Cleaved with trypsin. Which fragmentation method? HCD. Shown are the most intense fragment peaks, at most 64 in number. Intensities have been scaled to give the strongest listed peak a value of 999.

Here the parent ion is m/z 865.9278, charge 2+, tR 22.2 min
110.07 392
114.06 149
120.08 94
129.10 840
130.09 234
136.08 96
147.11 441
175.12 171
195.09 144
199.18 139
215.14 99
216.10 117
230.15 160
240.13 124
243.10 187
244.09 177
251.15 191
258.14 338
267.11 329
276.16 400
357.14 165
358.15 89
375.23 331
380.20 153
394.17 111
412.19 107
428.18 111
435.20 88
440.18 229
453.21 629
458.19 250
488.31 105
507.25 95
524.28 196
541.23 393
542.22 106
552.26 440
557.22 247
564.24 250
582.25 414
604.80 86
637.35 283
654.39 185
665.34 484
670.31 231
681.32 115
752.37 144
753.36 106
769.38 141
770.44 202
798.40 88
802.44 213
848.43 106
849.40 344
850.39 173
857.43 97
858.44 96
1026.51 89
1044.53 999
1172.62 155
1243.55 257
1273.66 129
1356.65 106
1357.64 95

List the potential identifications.
[Acetyl]-AENTTKPSNEEIVEK
Confidence: 0.99

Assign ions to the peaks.
114.06 = b1; 129.10 = y1-H2O; 130.09 = y1-NH3; 147.11 = y1; 243.10 = b2; 258.14 = y2-H2O; 276.16 = y2; 357.14 = b3; 375.23 = y3; 428.18 = internal PSNE; 440.18 = b4-H2O; 458.19 = b4; 488.31 = y4; 541.23 = b5-H2O; 557.22 = internal PSNEE; 670.31 = b6-NH3; 1026.51 = y9-H2O; 1044.53 = y9; 1172.62 = y10; 1243.55 = b11; 1273.66 = y11

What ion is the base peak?
m/z: 1044.53 | Ion: y9 | Description: the last 9 residues (PSNEEIVEK), charge 1+

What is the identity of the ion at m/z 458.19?
The identity of the m/z 458.19 peak is b4: the first 4 residues (AENT), charge 1+.